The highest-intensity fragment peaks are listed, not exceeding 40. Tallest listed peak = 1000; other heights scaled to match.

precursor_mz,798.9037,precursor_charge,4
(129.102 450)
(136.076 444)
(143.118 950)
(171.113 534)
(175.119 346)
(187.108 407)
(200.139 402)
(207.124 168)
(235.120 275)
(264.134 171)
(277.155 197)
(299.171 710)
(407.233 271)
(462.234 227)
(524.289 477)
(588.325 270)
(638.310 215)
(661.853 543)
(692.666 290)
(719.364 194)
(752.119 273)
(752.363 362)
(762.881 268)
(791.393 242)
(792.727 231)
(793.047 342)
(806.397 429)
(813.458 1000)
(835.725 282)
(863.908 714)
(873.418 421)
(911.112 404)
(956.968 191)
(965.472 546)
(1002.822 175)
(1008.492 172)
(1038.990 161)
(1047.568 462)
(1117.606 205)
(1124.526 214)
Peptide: GLQYLLEKGDYK[+58.0055]DSSDFGAPHPQVQSVR, 70%; anything else, 30%
Peaks accounted for: 136.076 -> Imm-Y | 143.118 -> a2 | 171.113 -> b2 | 175.119 -> y1 | 187.108 -> internal SV | 207.124 -> internal PH-CO | 235.120 -> internal PH | 277.155 -> internal YL | 299.171 -> b3 | 407.233 -> y7++ | 462.234 -> b4 | 524.289 -> y9++ | 638.310 -> y17+++ | 661.853 -> y12++ | 692.666 -> y18+++ | 719.364 -> y13++ | 762.881 -> y14++ | 791.393 -> b13++ | 806.397 -> y15++ | 813.458 -> y7 | 835.725 -> y22+++ | 863.908 -> y16++ | 873.418 -> y23+++ | 911.112 -> y24+++ | 956.968 -> y17++ | 965.472 -> y25+++ | 1047.568 -> y9 | 1124.526 -> y20++

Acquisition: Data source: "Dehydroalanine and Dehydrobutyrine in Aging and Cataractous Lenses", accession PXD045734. In terms of species, the sample is from Homo sapiens. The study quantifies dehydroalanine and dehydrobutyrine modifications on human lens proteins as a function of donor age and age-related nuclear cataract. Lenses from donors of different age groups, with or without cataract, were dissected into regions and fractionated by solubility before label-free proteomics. Peptides were produced with trypsin as the protease. Run on Q Exactive, fragmented with HCD.